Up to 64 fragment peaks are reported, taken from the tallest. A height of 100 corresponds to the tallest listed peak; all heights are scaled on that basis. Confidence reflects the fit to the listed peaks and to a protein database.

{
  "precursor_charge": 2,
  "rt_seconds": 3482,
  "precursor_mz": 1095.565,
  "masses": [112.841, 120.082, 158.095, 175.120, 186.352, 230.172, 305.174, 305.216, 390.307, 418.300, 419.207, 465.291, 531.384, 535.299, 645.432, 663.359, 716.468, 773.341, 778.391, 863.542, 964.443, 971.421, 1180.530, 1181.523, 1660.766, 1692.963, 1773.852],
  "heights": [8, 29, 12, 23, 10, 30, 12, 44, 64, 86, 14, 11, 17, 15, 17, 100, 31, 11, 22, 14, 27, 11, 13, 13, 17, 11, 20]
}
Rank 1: (+304.21)-IINAFFSEGEDQVNFR (confidence 99%)
Theoretical neutral mass: 2189.1078 Da | Backbone bonds with an ion: 11 of 15 | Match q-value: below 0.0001 | Organism: Mus musculus | Measured neutral mass: 2189.115 Da | Order taken from the database: S7-E8, G9-E10, V13-F15
Peak labels: 120.082 = imm(F), 158.095 = y1-17, 175.120 = y1, 305.216 = tag ion, 390.307 = a1, 418.300 = b1, 419.207 = y3-17, 531.384 = b2, 535.299 = y4, 645.432 = b3, 663.359 = y5, 716.468 = b4, 773.341 = y13^2, 778.391 = y6, 863.542 = b5, 964.443 = y8, 1180.530 = y10

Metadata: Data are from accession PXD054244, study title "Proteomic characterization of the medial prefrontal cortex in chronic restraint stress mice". The sample derives from Mus musculus. Protein digestion was performed with trypsin. The experiment used Orbitrap Fusion Lumos as its mass spectrometer.